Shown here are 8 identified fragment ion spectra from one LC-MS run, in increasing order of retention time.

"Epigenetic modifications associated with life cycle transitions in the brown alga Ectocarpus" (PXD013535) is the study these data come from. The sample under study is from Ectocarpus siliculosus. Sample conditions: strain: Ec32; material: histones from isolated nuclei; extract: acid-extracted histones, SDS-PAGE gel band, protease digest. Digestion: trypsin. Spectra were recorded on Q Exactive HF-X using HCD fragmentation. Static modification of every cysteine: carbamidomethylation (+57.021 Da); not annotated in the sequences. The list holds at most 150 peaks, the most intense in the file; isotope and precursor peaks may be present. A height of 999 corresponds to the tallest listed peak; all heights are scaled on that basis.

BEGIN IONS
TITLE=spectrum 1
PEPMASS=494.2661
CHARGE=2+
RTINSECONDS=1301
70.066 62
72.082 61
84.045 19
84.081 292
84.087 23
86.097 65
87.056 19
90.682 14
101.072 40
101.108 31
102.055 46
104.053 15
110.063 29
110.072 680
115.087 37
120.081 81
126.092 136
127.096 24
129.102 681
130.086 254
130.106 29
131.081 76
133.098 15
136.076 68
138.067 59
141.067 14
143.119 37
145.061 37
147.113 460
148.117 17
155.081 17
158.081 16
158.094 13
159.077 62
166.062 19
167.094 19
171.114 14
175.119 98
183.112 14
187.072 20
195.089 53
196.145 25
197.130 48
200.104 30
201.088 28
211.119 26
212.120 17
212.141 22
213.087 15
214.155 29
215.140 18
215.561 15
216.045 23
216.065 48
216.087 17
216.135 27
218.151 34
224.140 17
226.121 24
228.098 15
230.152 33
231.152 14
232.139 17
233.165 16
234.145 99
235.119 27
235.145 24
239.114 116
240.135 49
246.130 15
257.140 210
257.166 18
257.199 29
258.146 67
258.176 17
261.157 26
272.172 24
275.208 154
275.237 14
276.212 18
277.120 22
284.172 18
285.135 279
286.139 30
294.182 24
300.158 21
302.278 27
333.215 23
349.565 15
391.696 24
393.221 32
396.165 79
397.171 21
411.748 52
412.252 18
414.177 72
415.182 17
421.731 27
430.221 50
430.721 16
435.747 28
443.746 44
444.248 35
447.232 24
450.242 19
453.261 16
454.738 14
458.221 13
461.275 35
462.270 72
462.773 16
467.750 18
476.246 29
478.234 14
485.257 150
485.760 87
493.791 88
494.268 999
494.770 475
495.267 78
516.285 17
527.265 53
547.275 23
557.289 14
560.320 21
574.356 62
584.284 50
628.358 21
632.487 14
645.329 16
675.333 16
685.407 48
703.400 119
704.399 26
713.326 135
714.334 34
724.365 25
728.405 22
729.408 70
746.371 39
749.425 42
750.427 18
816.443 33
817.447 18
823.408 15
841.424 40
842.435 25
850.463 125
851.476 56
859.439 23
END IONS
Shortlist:
* HFELGEKK, very high, 99%
Explained peaks: y1 147.113, y2 275.208, y4 461.275, y5 574.356, y6 703.400, y7 850.463, b2 285.135, b3 414.177, b4 527.265, b5 584.284, b6 713.326, b7 841.424, y1-H2O 129.102, y1-NH3 130.086, y2-H2O 257.199, b3-H2O 396.165, b7-H2O 823.408, a2 257.140, p-H2O²⁺ 485.257, p²⁺ 494.268, internal LG-CO 143.119, internal GE-CO 159.077, internal LG 171.114, internal GE 187.072, internal EK-CO 230.152, internal EK-H2O 240.135, internal EK 258.146, internal FE 277.120, internal ELG 300.158, immonium E-H2O 84.045, immonium K-NH3 84.081, immonium L/I 86.097, immonium K 101.108, immonium E 102.055, immonium H 110.072, immonium F 120.081, y1-H2O+i 130.106, y1+i 148.117, internal EK-CO+i 231.152, y2+i 276.212, b2+i 286.139, b3-H2O+i 397.171, b3+i 415.182, p-H2O²⁺+i 485.760, p²⁺+i 494.770, p²⁺+2i 495.267, y6+i 704.399, b6+i 714.334, b7+i 842.435

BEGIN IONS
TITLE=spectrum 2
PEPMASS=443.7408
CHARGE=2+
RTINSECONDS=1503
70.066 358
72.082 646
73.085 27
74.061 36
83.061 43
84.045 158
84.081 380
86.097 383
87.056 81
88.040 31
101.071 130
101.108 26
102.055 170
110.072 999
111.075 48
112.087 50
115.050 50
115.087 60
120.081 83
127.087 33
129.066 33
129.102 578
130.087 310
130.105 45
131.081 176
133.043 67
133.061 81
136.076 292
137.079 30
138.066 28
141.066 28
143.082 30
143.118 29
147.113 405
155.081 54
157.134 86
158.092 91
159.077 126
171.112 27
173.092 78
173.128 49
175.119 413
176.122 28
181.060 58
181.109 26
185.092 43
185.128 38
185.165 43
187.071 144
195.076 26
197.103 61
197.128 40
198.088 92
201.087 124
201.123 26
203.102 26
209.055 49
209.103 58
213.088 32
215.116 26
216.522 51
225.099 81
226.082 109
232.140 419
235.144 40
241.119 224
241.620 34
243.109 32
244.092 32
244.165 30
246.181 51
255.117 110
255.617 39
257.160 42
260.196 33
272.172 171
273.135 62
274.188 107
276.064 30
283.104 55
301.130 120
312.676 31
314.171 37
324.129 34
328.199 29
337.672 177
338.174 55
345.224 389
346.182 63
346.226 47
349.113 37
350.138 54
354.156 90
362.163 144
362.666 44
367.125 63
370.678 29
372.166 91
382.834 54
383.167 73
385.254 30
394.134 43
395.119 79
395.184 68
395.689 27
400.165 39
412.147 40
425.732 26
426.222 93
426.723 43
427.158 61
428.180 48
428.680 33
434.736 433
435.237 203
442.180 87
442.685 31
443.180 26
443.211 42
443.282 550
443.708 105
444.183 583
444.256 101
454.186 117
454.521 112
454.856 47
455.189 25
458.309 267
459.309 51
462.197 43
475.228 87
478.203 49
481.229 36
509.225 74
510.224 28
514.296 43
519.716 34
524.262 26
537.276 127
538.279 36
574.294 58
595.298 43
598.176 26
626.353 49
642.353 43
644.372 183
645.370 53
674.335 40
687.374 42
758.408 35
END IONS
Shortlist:
* QNGEIAVR, very high, 99%
Explained peaks: y1 175.119, y2 274.188, y3 345.224, y4 458.309, y6 644.372, y7 758.408, b2 243.109, y1-NH3 158.092, y2-NH3 257.160, y3-NH3 328.199, b2-H2O 225.099, b2-NH3 226.082, b3-NH3 283.104, b4-NH3 412.147, a1 101.071, a2 215.116, p-H2O²⁺ 434.736, internal EIA 314.171, immonium V 72.082, immonium E-H2O 84.045, immonium L/I 86.097, immonium N 87.056, immonium E 102.055, immonium R-NH3 112.087, immonium V+i 73.085, y1+i 176.122, y3+i 346.226, p-H2O²⁺+i 435.237, y4+i 459.309, y6+i 645.370

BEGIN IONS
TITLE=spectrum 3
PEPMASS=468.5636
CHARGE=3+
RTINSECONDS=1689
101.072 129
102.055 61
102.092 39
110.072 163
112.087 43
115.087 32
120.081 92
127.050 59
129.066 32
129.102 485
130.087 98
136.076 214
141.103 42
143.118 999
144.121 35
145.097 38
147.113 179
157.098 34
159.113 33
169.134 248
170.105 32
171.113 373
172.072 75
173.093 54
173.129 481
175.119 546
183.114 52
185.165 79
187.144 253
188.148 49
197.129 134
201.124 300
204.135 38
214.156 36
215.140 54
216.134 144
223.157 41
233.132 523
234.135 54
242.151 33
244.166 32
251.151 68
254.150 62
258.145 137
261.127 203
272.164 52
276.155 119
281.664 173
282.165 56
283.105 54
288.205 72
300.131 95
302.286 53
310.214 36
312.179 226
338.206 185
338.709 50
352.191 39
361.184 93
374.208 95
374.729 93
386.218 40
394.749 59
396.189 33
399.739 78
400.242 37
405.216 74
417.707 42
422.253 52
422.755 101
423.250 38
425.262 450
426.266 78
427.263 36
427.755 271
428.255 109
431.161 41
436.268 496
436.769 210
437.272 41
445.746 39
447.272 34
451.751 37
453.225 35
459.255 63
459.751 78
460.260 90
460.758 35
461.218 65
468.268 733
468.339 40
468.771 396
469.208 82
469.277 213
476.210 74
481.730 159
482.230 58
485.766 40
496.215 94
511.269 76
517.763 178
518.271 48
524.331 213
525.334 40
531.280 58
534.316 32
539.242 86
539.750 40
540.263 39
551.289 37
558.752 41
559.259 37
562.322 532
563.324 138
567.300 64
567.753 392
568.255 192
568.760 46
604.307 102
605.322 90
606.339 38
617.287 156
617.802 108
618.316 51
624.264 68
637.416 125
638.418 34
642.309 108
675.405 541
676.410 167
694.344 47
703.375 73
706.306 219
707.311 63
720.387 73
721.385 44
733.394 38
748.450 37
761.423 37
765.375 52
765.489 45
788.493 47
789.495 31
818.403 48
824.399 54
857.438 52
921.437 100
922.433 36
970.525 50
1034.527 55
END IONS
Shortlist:
* GLVGDGSDVKDGER, very high, 99%
Explained peaks: y1 175.119, y3 361.184, y4 476.210, y5 604.307, y6 703.375, y6²⁺ 352.191, y7 818.403, y8²⁺ 453.225, y9²⁺ 481.730, y10²⁺ 539.242, y11²⁺ 567.753, y12²⁺ 617.287, b2 171.113, y11-H2O²⁺ 558.752, a2 143.118, immonium E 102.055, immonium R-NH3 112.087, a2+i 144.121, y9²⁺+i 482.230, y11²⁺+i 568.255, y11²⁺+2i 568.760

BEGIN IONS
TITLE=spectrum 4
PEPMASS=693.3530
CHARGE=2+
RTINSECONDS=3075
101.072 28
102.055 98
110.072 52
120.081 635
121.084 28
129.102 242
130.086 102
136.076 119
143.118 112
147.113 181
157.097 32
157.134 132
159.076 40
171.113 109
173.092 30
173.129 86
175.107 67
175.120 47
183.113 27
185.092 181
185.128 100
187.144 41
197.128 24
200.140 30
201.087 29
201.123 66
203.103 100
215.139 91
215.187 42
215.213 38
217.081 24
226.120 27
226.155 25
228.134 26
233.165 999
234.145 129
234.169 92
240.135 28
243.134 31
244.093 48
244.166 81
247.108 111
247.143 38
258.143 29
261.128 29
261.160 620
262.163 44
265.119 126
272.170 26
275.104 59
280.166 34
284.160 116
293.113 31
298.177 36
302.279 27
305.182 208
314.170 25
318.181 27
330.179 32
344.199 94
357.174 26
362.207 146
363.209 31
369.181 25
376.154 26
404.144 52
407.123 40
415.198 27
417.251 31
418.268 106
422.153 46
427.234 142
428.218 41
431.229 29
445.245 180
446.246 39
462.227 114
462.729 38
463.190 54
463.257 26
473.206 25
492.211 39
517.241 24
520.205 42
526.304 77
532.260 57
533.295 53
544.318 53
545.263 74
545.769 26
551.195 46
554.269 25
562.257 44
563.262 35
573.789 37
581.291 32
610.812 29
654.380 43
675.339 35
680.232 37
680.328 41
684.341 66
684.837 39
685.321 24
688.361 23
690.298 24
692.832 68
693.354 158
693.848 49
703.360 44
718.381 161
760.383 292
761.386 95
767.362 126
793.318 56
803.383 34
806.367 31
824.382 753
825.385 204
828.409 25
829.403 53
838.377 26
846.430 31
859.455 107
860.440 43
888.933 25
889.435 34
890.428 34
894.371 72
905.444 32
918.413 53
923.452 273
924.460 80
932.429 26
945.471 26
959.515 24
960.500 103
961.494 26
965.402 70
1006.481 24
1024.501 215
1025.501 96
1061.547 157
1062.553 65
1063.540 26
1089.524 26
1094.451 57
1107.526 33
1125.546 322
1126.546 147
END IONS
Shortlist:
* FLTTVGSM(+15.99)DIASK, very high, 99%
Explained peaks: y1 147.113, y2 234.145, y3 305.182, y4 418.268, y5 533.295, y6 680.328, y7 767.362, y8 824.382, y9 923.452, y9²⁺ 462.227, y10 1024.501, y11 1125.546, b2 261.160, b3 362.207, b4 463.257, y1-H2O 129.102, y1-NH3 130.086, y7-CH4SO 703.360, y8-CH4SO 760.383, y8-H2O 806.367, y9-CH4SO 859.455, y9-H2O 905.444, y10-CH4SO 960.500, y10-H2O 1006.481, y11-CH4SO 1061.547, y11-H2O 1107.526, y11-H2O²⁺ 554.269, y12-H2O²⁺ 610.812, b3-H2O 344.199, b4-H2O 445.245, b5-H2O 544.318, b7-H2O 688.361, a2 233.165, p²⁺ 693.354, internal VG 157.097, internal IA-CO 157.134, internal AS 159.076, internal TV-CO 173.129, internal TT-CO 175.107, internal TV-H2O 183.113, internal TT-H2O 185.092, internal IA 185.128, internal LT-CO 187.144, internal LT-H2O 197.128, internal TV 201.123, internal TT 203.103, internal LT 215.139, internal TVG-H2O 240.135, internal TVG 258.143, internal M(+15.99)DI 376.154, internal GSM(+15.99)D 407.123, immonium F 120.081, immonium F+i 121.084, a2+i 234.169, b2+i 262.163, b3+i 363.209, b4-H2O+i 446.246, y9²⁺+i 462.729, y8-CH4SO+i 761.386, y8+i 825.385, y9+i 924.460, y10+i 1025.501, y11-CH4SO+i 1062.553, y11+i 1126.546

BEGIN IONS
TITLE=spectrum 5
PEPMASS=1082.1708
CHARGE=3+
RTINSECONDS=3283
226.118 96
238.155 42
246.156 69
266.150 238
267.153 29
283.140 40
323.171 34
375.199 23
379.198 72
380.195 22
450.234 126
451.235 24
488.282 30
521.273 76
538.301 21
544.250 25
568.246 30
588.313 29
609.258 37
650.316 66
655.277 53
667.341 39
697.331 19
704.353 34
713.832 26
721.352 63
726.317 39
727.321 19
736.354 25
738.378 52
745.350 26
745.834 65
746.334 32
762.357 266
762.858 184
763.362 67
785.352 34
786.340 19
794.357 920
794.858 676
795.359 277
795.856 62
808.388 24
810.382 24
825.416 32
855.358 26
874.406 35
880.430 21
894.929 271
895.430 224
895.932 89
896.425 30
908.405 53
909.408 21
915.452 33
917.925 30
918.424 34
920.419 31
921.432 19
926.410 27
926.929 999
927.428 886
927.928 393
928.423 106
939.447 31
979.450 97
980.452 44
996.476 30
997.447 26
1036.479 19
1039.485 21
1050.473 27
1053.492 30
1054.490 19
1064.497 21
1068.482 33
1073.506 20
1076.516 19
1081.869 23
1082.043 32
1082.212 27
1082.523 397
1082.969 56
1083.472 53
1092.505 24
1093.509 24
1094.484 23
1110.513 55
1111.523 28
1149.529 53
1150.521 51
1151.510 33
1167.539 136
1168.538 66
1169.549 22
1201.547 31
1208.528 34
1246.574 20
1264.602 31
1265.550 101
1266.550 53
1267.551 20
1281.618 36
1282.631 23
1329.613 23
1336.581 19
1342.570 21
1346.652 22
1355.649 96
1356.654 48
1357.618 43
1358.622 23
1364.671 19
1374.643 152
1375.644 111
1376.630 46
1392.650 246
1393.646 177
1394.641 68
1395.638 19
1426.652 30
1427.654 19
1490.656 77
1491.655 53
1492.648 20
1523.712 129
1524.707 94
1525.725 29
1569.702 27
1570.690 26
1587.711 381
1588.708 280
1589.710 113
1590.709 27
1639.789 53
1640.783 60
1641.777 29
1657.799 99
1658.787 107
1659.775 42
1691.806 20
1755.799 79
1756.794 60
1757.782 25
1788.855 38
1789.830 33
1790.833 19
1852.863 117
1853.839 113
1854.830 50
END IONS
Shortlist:
* QPVAAAEASGGGGGGPQPPAPPGAGGGDAGM(+15.99)SELEAR, very high, 99%
Explained peaks: y2 246.156, y3 375.199, y4 488.282, y6 704.353, y8 908.405, y9 979.450, y10 1094.484, y11 1151.510, y12 1208.528, y13 1265.550, y14 1336.581, y16 1490.656, y16²⁺ 745.834, y17 1587.711, y17²⁺ 794.357, y19 1755.799, y20 1852.863, y20²⁺ 926.929, y22²⁺ 1039.485, b2 226.118, b6 538.301, b7 667.341, b8 738.378, b9 825.416, b11 939.447, b12 996.476, b13 1053.492, b14 1110.513, b15 1167.539, b16 1264.602, b17 1392.650, b20 1657.799, y9-CH4SO 915.452, y15-CH4SO 1329.613, y16-CH4SO 1426.652, y16-CH4SO²⁺ 713.832, y17-CH4SO 1523.712, y17-CH4SO²⁺ 762.357, y17-H2O²⁺ 785.352, y19-CH4SO 1691.806, y20-CH4SO 1788.855, y20-CH4SO²⁺ 894.929, y20-H2O²⁺ 917.925, y28-H2O²⁺ 1201.547, b4-NH3 379.198, b5-NH3 450.234, b6-NH3 521.273, b7-NH3 650.316, b8-NH3 721.352, b9-NH3 808.388, b13-NH3 1036.479, b14-H2O 1092.505, b15-H2O 1149.529, b16-H2O 1246.574, b17-H2O 1374.643, b20-H2O 1639.789, b20-NH3 1640.783, a14 1082.523, internal PPA 266.150, internal GPQ 283.140, internal PQP 323.171, internal GPQP 380.195, internal PQPPAP 588.313, internal PPA+i 267.153, b5-NH3+i 451.235, y16²⁺+i 746.334, y17-CH4SO²⁺+i 762.858, y17-CH4SO²⁺+2i 763.362, y17²⁺+i 794.858, y17²⁺+2i 795.359, y17²⁺+3i 795.856, y20-CH4SO²⁺+i 895.430, y20-CH4SO²⁺+2i 895.932, y20-CH4SO²⁺+3i 896.425, y8+i 909.408, y20-H2O²⁺+i 918.424, y20²⁺+i 927.428, y20²⁺+2i 927.928, y20²⁺+3i 928.423, y9+i 980.452, b13+i 1054.490, b14-H2O+i 1093.509, b14+i 1111.523, b15+i 1168.538, b15+2i 1169.549, y13+i 1266.550, y13+2i 1267.551, b17-H2O+i 1375.644, b17+i 1393.646, b17+2i 1394.641, b17+3i 1395.638, y16-CH4SO+i 1427.654, y16+i 1491.655, y16+2i 1492.648, y17-CH4SO+i 1524.707, y17+i 1588.708, y17+2i 1589.710, y17+3i 1590.709, b20-NH3+i 1641.777, y19+i 1756.794

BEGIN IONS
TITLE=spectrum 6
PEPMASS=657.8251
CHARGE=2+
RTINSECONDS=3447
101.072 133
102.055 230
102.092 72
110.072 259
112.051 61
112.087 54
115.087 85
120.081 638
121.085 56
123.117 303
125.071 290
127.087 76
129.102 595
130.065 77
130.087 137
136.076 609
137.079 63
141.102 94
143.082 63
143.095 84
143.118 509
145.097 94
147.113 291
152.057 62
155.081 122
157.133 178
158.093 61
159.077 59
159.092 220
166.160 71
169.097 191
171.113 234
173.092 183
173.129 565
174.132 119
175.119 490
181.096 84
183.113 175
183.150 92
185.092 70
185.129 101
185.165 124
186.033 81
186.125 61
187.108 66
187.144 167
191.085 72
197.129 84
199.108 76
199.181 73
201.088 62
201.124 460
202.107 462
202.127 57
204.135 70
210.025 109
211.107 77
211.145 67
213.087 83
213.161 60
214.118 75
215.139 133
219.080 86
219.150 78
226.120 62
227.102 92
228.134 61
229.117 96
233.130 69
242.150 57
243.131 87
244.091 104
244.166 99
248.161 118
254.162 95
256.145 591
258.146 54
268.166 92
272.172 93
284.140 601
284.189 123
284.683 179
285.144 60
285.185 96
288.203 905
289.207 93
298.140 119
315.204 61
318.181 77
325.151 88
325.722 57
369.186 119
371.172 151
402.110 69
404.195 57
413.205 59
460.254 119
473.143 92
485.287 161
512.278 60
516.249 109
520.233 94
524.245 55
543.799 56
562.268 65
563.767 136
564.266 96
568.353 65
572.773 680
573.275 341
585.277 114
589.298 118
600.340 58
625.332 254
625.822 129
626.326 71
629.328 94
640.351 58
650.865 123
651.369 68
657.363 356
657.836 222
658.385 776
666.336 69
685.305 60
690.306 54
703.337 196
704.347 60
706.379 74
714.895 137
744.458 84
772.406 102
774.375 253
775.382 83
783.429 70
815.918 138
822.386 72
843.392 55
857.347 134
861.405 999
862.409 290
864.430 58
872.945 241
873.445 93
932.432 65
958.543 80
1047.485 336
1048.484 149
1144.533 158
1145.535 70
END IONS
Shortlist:
* GLPWSANEGDIR, very high, 99%
Explained peaks: y1 175.119, y2 288.203, y4 460.254, y5 589.298, y6 703.337, y7 774.375, y8 861.405, y9 1047.485, y9²⁺ 524.245, y10 1144.533, y10²⁺ 572.773, b2 171.113, b3 268.166, y1-NH3 158.093, y8-H2O 843.392, y10-H2O²⁺ 563.767, a2 143.118, internal PWS 371.172, immonium E 102.055, immonium R-NH3 112.087, immonium W 159.092, y2+i 289.207, y10-H2O²⁺+i 564.266, y10²⁺+i 573.275, y6+i 704.347, y7+i 775.382, y8+i 862.409, y9+i 1048.484, y10+i 1145.535

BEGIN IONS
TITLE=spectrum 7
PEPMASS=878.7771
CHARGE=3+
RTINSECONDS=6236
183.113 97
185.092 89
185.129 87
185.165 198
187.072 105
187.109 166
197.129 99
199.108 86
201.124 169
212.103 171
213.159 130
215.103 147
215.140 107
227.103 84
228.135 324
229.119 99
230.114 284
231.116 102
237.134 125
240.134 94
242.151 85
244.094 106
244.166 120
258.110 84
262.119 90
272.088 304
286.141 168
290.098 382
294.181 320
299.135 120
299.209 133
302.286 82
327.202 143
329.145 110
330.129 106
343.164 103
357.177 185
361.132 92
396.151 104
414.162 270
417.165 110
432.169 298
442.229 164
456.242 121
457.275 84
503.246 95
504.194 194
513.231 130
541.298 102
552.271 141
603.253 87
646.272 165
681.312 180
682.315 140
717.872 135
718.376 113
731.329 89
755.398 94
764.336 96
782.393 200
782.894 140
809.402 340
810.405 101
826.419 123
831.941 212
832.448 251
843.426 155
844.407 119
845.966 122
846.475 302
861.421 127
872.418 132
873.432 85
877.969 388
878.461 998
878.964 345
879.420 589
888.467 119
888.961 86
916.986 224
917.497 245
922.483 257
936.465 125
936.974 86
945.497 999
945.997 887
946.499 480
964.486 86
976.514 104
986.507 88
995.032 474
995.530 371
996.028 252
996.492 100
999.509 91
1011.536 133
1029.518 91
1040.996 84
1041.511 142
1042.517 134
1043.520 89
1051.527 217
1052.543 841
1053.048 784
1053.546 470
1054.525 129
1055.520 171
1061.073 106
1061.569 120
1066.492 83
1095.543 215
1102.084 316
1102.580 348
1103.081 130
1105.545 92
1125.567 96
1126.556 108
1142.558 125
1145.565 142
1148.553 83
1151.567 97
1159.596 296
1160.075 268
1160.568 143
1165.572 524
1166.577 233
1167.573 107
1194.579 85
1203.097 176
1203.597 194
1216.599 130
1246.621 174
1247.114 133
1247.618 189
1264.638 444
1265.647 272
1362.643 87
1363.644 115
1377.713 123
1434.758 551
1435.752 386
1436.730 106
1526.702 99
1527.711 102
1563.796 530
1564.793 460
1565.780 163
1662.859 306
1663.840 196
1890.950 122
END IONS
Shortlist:
* AASSDVDVGGLVEGLVNEIKEEEFK, very high, 99%
Explained peaks: y2 294.181, y4 552.271, y5 681.312, y6 809.402, y7 922.483, y8 1051.527, y9 1165.572, y10 1264.638, y11 1377.713, y12 1434.758, y12²⁺ 717.872, y13 1563.796, y13²⁺ 782.393, y14 1662.859, y14²⁺ 831.941, y15²⁺ 888.467, y16²⁺ 916.986, y17²⁺ 945.497, y18²⁺ 995.032, y19²⁺ 1052.543, y20²⁺ 1102.084, y21²⁺ 1159.596, y22²⁺ 1203.097, y23²⁺ 1246.621, b3 230.114, b5 432.169, b7 646.272, y9-NH3 1148.553, y18-NH3²⁺ 986.507, y22-NH3²⁺ 1194.579, b3-H2O 212.103, b4-H2O 299.135, b5-H2O 414.162, b6-H2O 513.231, internal LV-CO 185.165, internal EG 187.072, internal DV-CO 187.109, internal VE-CO 201.124, internal LV 213.159, internal DV 215.103, internal GGL 228.135, internal VE 229.119, internal NE 244.094, internal SSD-H2O 272.088, internal VEG 286.141, internal SSD 290.098, internal LVN 327.202, internal DVGG 329.145, internal DVD 330.129, internal VNE 343.164, internal NEI 357.177, internal ASSD 361.132, internal LVNE 456.242, b3+i 231.116, y5+i 682.315, y12²⁺+i 718.376, y13²⁺+i 782.894, y6+i 810.405, y14²⁺+i 832.448, y15²⁺+i 888.961, y17²⁺+i 945.997, y17²⁺+2i 946.499, y18²⁺+i 995.530, y18²⁺+2i 996.028, y19²⁺+i 1053.048, y19²⁺+2i 1053.546, y20²⁺+i 1102.580, y20²⁺+2i 1103.081, y9+i 1166.577, y9+2i 1167.573, y22²⁺+i 1203.597, y23²⁺+i 1247.114, y23²⁺+2i 1247.618, y10+i 1265.647, y12+i 1435.752, y13+i 1564.793

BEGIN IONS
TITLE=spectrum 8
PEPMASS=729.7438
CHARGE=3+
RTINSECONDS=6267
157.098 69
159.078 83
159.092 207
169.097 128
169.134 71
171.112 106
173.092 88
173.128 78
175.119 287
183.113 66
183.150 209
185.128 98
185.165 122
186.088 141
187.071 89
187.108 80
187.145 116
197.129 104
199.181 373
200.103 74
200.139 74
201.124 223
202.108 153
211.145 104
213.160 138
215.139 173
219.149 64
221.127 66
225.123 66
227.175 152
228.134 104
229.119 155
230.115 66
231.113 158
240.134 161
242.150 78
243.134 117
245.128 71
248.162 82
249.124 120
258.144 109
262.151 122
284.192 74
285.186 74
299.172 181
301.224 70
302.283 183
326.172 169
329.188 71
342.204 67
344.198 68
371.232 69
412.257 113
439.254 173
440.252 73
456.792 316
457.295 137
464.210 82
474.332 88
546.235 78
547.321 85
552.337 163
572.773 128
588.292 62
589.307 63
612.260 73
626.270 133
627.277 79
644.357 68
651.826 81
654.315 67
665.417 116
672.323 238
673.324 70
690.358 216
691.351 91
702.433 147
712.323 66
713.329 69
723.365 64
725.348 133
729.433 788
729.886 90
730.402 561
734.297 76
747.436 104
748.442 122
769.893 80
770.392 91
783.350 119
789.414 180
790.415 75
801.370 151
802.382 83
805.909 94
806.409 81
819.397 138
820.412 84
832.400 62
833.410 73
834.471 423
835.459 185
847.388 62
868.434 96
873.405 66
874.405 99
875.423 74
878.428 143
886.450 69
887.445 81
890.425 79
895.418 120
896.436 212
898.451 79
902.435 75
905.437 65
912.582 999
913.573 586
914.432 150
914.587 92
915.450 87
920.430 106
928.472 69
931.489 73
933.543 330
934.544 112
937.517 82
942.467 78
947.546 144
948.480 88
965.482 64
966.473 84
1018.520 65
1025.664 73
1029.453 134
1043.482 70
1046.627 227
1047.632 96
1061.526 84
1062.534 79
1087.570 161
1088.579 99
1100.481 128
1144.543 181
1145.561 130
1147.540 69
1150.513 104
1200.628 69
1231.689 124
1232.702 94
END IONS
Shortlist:
* EIKEGDELFTLPIDLLLTK, very high, 99%
Explained peaks: y2 248.162, y4 474.332, y6 702.433, y8 912.582, y8²⁺ 456.792, y9 1025.664, b2 243.134, b3 371.232, b6 672.323, b7 801.370, b8 914.432, b9 1061.526, y15-H2O²⁺ 835.459, b2-H2O 225.123, b6-H2O 654.315, b7-H2O 783.350, b8-H2O 896.436, b10-H2O 1144.543, b10-NH3 1145.561, b10-H2O²⁺ 572.773, a2 215.139, a8 886.450, internal PID 326.172, internal IDL 342.204, internal LPID 439.254, y8²⁺+i 457.295, b6+i 673.324, b9+i 1062.534